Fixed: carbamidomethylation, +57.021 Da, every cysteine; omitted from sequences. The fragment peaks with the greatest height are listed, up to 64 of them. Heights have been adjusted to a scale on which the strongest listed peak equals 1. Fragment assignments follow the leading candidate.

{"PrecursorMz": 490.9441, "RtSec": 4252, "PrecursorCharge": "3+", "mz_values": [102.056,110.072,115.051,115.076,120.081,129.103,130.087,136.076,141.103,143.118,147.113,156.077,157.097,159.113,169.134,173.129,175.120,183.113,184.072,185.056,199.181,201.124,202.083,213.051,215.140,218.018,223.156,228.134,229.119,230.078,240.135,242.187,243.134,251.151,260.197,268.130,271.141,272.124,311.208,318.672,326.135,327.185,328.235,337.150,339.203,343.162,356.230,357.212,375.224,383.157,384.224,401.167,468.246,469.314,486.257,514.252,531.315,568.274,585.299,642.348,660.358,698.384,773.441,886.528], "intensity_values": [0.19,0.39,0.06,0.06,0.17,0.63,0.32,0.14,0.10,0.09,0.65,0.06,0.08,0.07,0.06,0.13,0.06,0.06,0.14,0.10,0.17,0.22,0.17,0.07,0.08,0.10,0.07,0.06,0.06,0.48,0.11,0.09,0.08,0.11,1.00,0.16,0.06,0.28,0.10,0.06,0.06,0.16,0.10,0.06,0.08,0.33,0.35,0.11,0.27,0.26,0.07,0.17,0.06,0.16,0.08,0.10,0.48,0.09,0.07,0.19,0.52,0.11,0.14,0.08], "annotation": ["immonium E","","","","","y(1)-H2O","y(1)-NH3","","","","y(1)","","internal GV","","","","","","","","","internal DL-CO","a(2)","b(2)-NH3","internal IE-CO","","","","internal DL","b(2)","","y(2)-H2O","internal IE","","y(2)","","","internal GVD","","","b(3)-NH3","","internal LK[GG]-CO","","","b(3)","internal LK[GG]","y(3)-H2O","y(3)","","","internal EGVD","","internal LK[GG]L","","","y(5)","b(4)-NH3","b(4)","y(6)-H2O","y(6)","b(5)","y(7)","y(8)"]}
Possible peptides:
1. NDLK[GG]LIEGVDIK, probability 99%
Modifications: a diglycine remnant of ubiquitin on K4
Error: +1.0 ppm
Matched intensity: 68%
Bond coverage: 9 of 11
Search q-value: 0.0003
From protein: Dynein regulatory complex protein 11 (IQCA1, Q86XH1)
Residues: 283-294
Observed mass: 1469.810 Da

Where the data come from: Source species: Homo sapiens. Conditions of this sample: strain: U2OS; material: cells; treatment: MG132 (proteasome inhibitor); dose: 10 µM; time: 4 h; medium: DMEM with 10% fetal bovine serum; extract: diGly (K-ε-GG) antibody enrichment; fraction: pool P2. The digesting enzyme was trypsin. These are HCD spectra acquired on Q Exactive.